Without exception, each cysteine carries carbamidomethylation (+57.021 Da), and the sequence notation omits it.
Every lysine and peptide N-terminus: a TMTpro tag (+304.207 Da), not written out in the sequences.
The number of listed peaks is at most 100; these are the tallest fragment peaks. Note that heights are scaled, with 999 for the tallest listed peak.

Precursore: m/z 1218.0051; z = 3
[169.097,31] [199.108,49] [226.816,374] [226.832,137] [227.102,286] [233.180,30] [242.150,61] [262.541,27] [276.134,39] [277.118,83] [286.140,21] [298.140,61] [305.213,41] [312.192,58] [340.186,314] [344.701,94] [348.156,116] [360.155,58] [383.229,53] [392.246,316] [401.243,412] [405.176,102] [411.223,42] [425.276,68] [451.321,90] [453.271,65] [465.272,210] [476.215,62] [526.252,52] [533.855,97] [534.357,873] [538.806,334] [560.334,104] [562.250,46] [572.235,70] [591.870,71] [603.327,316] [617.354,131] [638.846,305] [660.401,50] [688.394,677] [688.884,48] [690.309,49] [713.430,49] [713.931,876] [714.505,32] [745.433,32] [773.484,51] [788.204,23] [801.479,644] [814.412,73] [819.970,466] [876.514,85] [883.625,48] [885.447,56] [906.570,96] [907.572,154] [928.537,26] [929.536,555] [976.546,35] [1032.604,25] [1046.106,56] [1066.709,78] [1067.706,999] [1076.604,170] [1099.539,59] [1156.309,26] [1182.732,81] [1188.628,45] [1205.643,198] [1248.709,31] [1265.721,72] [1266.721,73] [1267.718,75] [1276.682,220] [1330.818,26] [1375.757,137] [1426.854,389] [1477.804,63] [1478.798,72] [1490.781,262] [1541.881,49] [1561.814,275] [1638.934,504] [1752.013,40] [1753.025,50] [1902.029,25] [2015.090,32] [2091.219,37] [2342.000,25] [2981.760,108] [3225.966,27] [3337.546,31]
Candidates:
1) SPAGAIQFEAVDAPEIIPDPFDPSKK | near certain, 99%
Molecular formula: C149[13C]21H266N32[15N]6O49
Calculated monoisotopic mass: 3651.0018 Da
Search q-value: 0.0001
Observed mass: 3650.993 Da
Peak identities: 169.10 int PA, 199.11 int PE-CO, 227.10 int PE, 242.15 int IQ, 276.13 int QF, 277.12 int FE, 286.14 int AVD, 298.14 int APE, 305.21 intact tag, 340.19 int PEI, 348.16 int FEA, 360.16 int DPF, 392.25 b1, 405.18 int QFE, 411.22 int APEI, 451.32 y1, 453.27 int PEII, 476.22 int QFEA, 534.36 y4^2, 560.33 b3, 572.24 int PDPFD, 591.87 y5^2, 617.35 b4, 660.40 a5, 688.39 b5, 713.93 y7^2, 773.48 a6, 801.48 b6, 819.97 y9^2, 876.51 y10^2, 883.63 y2, 929.54 b7, 976.55 int PFDPSK, 1046.11 y13^2, 1067.71 y4, 1076.60 b8, 1182.73 y5, 1188.63 b9-NH3, 1205.64 b9, 1276.68 b10, 1375.76 b11, 1426.85 y7, 1490.78 b12, 1541.88 y8, 1561.81 b13, 1638.93 y9, 1752.01 y10, 1753.03 y10 iso1

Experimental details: Protease: trypsin. Instrument for these spectra: Orbitrap Fusion Lumos.